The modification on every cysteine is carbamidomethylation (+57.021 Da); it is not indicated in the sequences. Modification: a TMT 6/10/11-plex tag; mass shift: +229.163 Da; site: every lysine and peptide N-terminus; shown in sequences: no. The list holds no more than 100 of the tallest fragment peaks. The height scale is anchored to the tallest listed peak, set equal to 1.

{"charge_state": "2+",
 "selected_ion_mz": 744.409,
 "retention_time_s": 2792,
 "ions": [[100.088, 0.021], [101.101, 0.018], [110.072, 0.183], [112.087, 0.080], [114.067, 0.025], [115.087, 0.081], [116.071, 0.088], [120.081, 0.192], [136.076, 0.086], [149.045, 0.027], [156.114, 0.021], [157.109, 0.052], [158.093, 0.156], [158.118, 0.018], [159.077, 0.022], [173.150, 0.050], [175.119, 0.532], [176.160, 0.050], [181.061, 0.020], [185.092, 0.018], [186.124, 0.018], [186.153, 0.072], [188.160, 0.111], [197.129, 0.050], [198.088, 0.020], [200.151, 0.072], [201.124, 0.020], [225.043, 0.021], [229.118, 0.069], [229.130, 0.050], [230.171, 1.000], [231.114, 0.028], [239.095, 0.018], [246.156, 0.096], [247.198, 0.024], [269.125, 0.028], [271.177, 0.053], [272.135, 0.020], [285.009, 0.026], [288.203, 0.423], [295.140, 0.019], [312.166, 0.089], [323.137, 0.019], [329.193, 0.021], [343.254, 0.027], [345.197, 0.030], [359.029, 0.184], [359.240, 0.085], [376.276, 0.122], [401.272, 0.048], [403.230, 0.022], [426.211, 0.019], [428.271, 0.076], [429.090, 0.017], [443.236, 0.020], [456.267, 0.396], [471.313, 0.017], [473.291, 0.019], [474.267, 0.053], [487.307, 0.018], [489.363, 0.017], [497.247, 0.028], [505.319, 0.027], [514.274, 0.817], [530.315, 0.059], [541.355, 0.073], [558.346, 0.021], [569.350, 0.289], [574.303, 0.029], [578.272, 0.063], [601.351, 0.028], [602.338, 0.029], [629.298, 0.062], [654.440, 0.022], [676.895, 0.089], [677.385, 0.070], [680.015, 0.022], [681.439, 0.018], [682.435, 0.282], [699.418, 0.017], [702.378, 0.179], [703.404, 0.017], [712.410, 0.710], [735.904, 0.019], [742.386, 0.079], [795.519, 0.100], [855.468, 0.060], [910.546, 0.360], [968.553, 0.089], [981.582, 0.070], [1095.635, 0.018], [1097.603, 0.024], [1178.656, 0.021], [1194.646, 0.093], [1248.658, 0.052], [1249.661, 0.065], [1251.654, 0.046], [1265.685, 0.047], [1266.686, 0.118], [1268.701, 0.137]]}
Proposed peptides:
#1 PELILDANM(+15.99)AR | very strong, 99%
Mods: oxidation on M9 | Elemental formula: C61[13C]4H111N16[15N]O20S | Intensity explained: 58% | Bond coverage: 9 of 10 | Source protein: Titin (Ttn, A2ASS6) | Location: 19005-19015 | Observed mass: 1486.803 Da
Fragment assignments: 230.171 (cleaved tag); 514.274 (y5-64); 712.410 (p-64^2); 175.119 (y1); 456.267 (b2); 910.546 (b6); 569.350 (b3); 682.435 (b4); 158.093 (y1-17); 795.519 (b5); 246.156 (y2); 968.553 (y9-64); 112.087 (imm(R-17)); 742.386 (y7-64); 428.271 (a2); 541.355 (a3); 981.582 (b7); 578.272 (y5); 629.298 (y6-64); 855.468 (y8-64); 157.109 (y1-18); 229.130 (y2-17); 1097.603 (y10-64); 654.440 (a4); 1178.656 (b9-64); 329.193 (y3-64); 443.236 (y4-64); 1095.635 (b8)

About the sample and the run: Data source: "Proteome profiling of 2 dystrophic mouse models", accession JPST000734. Sample species: Mus musculus. Sample details: strain: C57BL/6 background; material: tibialis anterior muscle; health: mixed: healthy and Duchenne muscular dystrophy models; time: 80 weeks of age; multiplexed genotypes: wild type, mdx, mdx52 (3 mice each); fraction: IEF fraction 31. Proteolytic enzyme: trypsin. Instrument and fragmentation method: Q Exactive, HCD.